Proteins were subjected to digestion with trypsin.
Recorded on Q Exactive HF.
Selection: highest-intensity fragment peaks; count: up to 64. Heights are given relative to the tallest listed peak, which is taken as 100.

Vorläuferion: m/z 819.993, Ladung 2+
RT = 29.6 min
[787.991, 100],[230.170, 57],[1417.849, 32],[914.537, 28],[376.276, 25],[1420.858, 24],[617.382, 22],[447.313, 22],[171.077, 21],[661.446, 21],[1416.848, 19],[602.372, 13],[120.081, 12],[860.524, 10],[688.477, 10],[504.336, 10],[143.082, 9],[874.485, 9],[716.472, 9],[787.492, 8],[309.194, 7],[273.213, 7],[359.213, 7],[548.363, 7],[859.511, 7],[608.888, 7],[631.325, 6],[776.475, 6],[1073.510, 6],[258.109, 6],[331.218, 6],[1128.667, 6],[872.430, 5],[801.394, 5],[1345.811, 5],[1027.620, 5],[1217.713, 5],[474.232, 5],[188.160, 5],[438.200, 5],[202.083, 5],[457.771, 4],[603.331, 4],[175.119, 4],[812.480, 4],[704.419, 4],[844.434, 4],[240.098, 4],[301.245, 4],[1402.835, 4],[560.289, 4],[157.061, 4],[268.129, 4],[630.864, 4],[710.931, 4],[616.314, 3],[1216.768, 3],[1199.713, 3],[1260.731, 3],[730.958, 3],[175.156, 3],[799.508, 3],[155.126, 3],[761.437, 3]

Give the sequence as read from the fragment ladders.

With m/z 819.993 and charge 2+, the precursor has a neutral mass of 1637.971 Da.

y ions: C-terminus first, starting mass water plus a proton (19.018):
y1 376.276: +357.258 = K(+229.16)
y2 447.313: +71.037 = A
y3 548.363: +101.050 = T
y4 661.446: +113.083 = L/I
y5 776.475: +115.029 = D
Last y -> MH+ (whole peptide): 862.50 = a gap (residues unknown)

Beginning at a proton (1.007), read the b ions from the N-terminus:
b1 359.213: +358.206 = E with the terminal +229.16
b2 716.472: +357.259 = K(+229.16)

Between the cleavages of b 716.472 and y 776.475, by the precursor mass: 147.04 = M(+15.99)

Matched to (tmt)-EK(tmt)M(ox)DLTAK(tmt), 1637.963 Da calc. The ladders do not distinguish L from I.

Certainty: 0.99
Annotation:
y_1: 376.276
y_2: 447.313
y_3: 548.363
y_4: 661.446
y_5: 776.475
b_1: 359.213
b_2: 716.472
y_6-CH4SO: 859.511
y_7-CH4SO: 1216.768
b_3-CH4SO: 799.508
b_4-CH4SO: 914.537
b_5-CH4SO: 1027.620
b_6-CH4SO: 1128.667
b_7-CH4SO: 1199.713
a_1: 331.218
a_2: 688.477
precursor-CH4SO 2+: 787.991
tag ion: 230.170